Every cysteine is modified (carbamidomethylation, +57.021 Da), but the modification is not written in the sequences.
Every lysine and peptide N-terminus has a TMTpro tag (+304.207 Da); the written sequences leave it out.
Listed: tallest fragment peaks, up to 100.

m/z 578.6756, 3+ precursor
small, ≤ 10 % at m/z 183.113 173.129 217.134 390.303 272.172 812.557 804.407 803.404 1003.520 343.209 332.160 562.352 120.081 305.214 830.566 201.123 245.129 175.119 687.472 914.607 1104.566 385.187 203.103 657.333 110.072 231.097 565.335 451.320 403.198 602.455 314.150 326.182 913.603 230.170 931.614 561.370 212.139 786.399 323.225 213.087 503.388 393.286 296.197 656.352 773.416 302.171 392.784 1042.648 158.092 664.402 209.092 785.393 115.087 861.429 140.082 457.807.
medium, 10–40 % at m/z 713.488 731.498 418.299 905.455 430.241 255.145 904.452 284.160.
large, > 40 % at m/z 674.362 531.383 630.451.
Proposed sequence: IIVTVTEPFSAPR (confident)
Explained intensity: 88% | Bond coverage: 11 of 12 | From protein: Platelet endothelial cell adhesion molecule (PECAM1, A0A9F2QZG0) | Location: 216-228 | Taxon: Python bivittatus
Assignments: 175.12 (y(1) +R) | 272.17 (y(2) +P) | 343.21 (y(3) +A) | 430.24 (y(4) +S) | 674.36 (y(6) +PF) | 803.40 (y(7) +E) | 904.45 (y(8) +T) | 1003.52 (y(9) +V) | 1104.57 (y(10) +T) | 418.30 (b(1) +I) | 531.38 (b(2) +I) | 630.45 (b(3) +V) | 731.50 (b(4) +T) | 830.57 (b(5) +V) | 931.61 (b(6) +T) | 158.09 (y(1)-NH3) | 255.15 (y(2)-NH3) | 326.18 (y(3)-NH3) | 656.35 (y(6)-H2O) | 657.33 (y(6)-NH3) | 785.39 (y(7)-H2O) | 713.49 (b(4)-H2O) | 812.56 (b(5)-H2O) | 913.60 (b(6)-H2O) | 1042.65 (b(7)-H2O) | 390.30 (a(1)) | 503.39 (a(2)) | 602.46 (a(3)) | 173.13 (int(VT-CO)) | 183.11 (int(VT-H2O)) | 201.12 (int(VT)) | 203.10 (int(TE-CO)) | 213.09 (int(TE-H2O)) | 217.13 (int(PF-CO)) | 231.10 (int(TE)) | 245.13 (int(PF)) | 284.16 (int(TVT-H2O)) | 302.17 (int(TVT)) | 314.15 (int(PFS-H2O)) | 332.16 (int(PFS)) | 403.20 (int(PFSA)) | 120.08 (imm F) | 305.21 (cleaved tag)

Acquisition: Sample origin: Python bivittatus. Sample conditions: material: heart ventricle tissue; mixed: pooled feeding timepoints (TMT multiplex). Digestion was done with trypsin. Acquired on Q Exactive HF-X. The peak lists were processed by MaxQuant, which moves fragments of known charge to their 1+ m/z.